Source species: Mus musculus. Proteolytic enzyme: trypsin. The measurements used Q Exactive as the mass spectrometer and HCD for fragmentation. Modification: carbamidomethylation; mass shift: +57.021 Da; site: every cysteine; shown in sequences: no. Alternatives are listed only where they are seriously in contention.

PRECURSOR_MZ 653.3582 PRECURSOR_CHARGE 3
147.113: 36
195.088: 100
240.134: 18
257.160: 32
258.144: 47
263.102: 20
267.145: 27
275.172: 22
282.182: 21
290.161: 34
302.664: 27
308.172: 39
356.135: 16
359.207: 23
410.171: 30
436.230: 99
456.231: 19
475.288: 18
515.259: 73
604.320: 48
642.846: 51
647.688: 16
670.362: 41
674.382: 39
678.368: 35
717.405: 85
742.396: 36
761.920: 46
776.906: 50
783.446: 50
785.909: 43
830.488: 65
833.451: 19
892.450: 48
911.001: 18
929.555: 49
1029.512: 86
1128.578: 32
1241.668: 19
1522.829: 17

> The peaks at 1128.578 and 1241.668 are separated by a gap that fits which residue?
The spacing of 113.090 matches leucine or isoleucine (L/I), whose residue mass is 113.084.

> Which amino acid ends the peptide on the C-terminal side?
Lysine (K).

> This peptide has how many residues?
Residue count: 17.

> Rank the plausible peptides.
HGLQPALLVHW(+31.99)AQSLQK, 0.90

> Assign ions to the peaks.
y1 147.113, b2 195.088, y2-18 257.160, y2-17 258.144, b5^2+ 267.145, y2 275.172, internal PAL 282.182, b3-18 290.161, b6^2+ 302.664, b3 308.172, internal HW(+31.99) 356.135, b7^2+ 359.207, b4 436.230, y4 475.288, y8^2+ 515.259, b6 604.320, b11^2+ 642.846, prec-17^3+ 647.688, y6 674.382, b12^2+ 678.368, b7 717.405, b13^2+ 742.396, y13^2+ 761.920, b14-18^2+ 776.906, b14^2+ 785.909, b8 830.488, b15-18^2+ 833.451, y7 892.450, y16^2+ 911.001, b9 929.555, y8 1029.512, y9 1128.578, y10 1241.668, y13 1522.829

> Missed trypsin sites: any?
Zero missed sites.

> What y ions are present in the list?
y1, y2, y4, y6, y7, y8, y9, y10, y13 and y16.

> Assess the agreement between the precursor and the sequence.
m/z calculated: 653.3584. Resulting error: -0.3 ppm.

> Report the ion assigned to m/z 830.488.
m/z 830.488 corresponds to b8, i.e. the first 8 residues (HGLQPALL), charge 1+.